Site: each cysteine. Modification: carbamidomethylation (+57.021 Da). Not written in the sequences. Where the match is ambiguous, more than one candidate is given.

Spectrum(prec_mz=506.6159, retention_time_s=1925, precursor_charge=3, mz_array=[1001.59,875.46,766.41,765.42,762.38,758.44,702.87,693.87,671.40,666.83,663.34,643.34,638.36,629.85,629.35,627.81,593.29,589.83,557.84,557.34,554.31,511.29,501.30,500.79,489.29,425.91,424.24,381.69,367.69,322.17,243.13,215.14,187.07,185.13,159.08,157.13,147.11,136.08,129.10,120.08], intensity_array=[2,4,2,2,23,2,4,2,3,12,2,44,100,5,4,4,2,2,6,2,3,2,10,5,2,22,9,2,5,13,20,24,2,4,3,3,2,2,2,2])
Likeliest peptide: LEPATQLFQNTKK 0.99
Mods: none
Intensity explained: 58%
Bonds covered: 6 of 12
Measured neutral mass: 1516.826 Da
Order taken from the database: T5-L7, F8-K12
Marked peaks: 147.11 -> y1 | 765.42 -> y6 | 554.31 -> y9++ | 589.83 -> y10++ | 638.36 -> y11++ | 425.91 -> y11+++ | 702.87 -> y12++ | 243.13 -> b2 | 129.10 -> y1-H2O | 629.35 -> y11-H2O++ | 629.85 -> y11-NH3++ | 693.87 -> y12-H2O++ | 322.17 -> b3-H2O | 215.14 -> a2 | 511.29 -> internal-PATQL | 120.08 -> F immonium

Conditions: Conditions of this sample: run type: standard. Fragmentation type: HCD. Origin: chemical peptide synthesis.